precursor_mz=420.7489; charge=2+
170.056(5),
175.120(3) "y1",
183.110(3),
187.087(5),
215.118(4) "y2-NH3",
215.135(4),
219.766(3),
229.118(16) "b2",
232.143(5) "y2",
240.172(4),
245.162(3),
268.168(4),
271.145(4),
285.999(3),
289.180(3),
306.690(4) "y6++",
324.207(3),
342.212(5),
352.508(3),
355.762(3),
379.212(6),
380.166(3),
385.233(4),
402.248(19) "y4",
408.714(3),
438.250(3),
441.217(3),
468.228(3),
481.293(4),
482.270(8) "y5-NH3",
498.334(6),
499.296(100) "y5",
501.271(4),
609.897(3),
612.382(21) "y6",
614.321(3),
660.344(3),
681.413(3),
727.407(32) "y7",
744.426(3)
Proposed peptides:
  IDLPGLGR	confident
Modified residues: none
Molecular formula: C37H65N11O11
Calculated mass: 839.4865 Da
Precursor mass error: -3.9 ppm
Explained intensity: 66%
Bond coverage: 6 of 7
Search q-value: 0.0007
Taxon: Rattus norvegicus

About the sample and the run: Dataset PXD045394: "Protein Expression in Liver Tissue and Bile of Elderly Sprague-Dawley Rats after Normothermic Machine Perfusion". Taxon: Rattus norvegicus. Recorded for this sample: strain: Sprague-Dawley; material: liver tissue. The proteins underwent trypsin digestion. Acquisition was done on impact II.